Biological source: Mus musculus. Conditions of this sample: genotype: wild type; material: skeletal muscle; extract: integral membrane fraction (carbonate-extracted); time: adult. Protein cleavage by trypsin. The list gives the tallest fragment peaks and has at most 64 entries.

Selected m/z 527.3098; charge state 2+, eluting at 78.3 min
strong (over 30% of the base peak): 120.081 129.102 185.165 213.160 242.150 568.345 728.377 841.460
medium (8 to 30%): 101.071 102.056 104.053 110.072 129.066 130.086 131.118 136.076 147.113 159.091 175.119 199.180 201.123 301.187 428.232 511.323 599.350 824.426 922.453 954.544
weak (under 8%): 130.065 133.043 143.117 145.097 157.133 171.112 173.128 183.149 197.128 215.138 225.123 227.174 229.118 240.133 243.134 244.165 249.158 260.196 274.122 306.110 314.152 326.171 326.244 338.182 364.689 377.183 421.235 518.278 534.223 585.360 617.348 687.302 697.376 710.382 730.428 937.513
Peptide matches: {"VLLC[Carbamidomethyl]GPIGPK": "99%"}
Modified residues: carbamidomethylation on C4 | Calculated monoisotopic mass: 1052.6052 Da | Intensity explained: 60% | Bonds covered: 8 of 9 | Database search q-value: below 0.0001 | Precursor neutral mass: 1052.605 Da
Peak assignments:
y1-H2O 129.10
y1-NH3 130.09
Imm-C(cam) 133.04
int. IG-CO 143.12
y1 147.11
int. IG 171.11
a2 185.17
int. LL-CO 199.18
b2 213.16
int. LL 227.17
y2 244.17
int. LC[Carbamidomethyl] 274.12
y3 301.19
b3 326.24
y7²⁺ 364.69
y8²⁺ 421.24
y5 511.32
y6 568.35
y7 728.38
y8-NH3 824.43
y8 841.46
y9-NH3 937.51
y9 954.54